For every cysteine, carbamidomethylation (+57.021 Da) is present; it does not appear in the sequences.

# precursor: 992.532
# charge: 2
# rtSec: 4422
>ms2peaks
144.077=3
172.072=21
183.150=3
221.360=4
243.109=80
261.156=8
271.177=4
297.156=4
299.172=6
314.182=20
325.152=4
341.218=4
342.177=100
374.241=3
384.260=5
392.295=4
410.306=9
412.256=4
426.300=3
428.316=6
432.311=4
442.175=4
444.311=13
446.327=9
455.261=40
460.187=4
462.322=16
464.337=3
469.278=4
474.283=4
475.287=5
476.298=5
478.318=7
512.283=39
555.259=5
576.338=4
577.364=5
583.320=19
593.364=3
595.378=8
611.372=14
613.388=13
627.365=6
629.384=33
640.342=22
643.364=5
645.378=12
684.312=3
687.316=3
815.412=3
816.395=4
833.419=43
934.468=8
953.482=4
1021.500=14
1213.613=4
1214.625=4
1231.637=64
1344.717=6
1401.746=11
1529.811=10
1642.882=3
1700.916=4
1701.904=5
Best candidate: (+43.01)-QAVLGAGLPISTPCTTINK (high, 99%)
PTMs: carbamylation on the N-terminus | Molecular formula: C85H146N24O28S | Explained intensity: 69% | Bond coverage: 15 of 18 | Species: Homo sapiens | Observed mass: 1983.049 Da | Stretches of unproven order: P9-I10, P13-C14, N18-K19
Peak identities: b3+ (342.177), b2+ (243.109), y11+ (1231.637), y7+ (833.419), b4+ (455.261), b5+ (512.283), b7+ (640.342), b1+ (172.072), a3+ (314.182), b6+ (583.320), y9+ (1021.500), y13+ (1401.746), y15+ (1529.811), y8+ (934.468), y2+ (261.156), internal LGAG (299.172), y12+ (1344.717), y4+ (475.287), b3-NH3+ (325.152), internal TPCT (460.187), y7-NH3+ (816.395), y5+ (576.338), internal AVLG (341.218), y3+ (374.241), a1+ (144.077), internal PCTTIN (687.316), y7-H2O+ (815.412), y16+ (1642.882)

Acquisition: Sample from Homo sapiens. Conditions of this sample: material: liver tissue; method: LC-MS/MS, Q Exactive HF. Proteins were subjected to digestion with trypsin. Ion dissociation was performed by HCD.